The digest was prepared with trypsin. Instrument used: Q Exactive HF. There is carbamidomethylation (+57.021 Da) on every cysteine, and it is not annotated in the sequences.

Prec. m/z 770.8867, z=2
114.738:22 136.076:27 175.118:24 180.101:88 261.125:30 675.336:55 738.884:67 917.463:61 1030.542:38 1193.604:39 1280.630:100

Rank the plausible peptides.
IM(ox)SYIEIGKEEGR (confident)

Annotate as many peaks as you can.
136.076 is imm(Y) | 175.118 is y1 | 261.125 is b2 | 675.336 is y6 | 738.884 is precursor-CH4SO(2+) | 917.463 is y8 | 1030.542 is y9 | 1193.604 is y10 | 1280.630 is y11

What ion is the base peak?
m/z 1280.630 is assigned as y11, that is, the last 11 residues (SYIEIGKEEGR), charge 1+.